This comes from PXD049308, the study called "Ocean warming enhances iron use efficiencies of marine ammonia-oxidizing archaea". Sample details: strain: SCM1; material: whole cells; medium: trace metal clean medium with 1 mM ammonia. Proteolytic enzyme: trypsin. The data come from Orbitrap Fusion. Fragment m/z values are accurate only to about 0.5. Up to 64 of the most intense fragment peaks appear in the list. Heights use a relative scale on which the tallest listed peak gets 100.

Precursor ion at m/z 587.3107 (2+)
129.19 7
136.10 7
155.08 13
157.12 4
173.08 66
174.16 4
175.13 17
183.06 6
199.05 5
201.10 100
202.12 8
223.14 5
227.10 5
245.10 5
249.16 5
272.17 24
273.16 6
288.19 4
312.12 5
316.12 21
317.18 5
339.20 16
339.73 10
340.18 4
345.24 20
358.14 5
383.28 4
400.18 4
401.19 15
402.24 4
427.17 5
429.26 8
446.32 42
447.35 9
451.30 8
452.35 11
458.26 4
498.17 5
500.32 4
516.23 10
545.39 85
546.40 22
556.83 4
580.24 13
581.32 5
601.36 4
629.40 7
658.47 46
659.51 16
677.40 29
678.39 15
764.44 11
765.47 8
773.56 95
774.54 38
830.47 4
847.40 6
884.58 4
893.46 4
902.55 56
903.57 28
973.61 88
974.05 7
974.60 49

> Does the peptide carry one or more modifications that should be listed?
No, none to report.

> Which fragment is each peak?
157.12: y1-H2O; 173.08: a2; 175.13: y1; 183.06: b2-H2O; 201.10: b2; 272.17: b3; 288.19: y2; 345.24: y3; 383.28: b4-H2O; 401.19: b4; 402.24: b4 isotope; 429.26: y4-NH3; 446.32: y4; 447.35: y4 isotope; 498.17: b5-H2O; 516.23: b5; 545.39: y5; 546.40: y5 isotope; 601.36: a6; 629.40: b6; 658.47: y6; 659.51: y6 isotope; 773.56: y7; 774.54: y7 isotope; 884.58: y8-H2O; 902.55: y8; 903.57: y8 isotope; 973.61: y9

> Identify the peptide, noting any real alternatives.
AEAEDIVTGIR
Estimated confidence: firm, 99%

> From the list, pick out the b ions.
b2, b3, b4, b5 and b6.

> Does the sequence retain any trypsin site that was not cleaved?
Zero missed sites.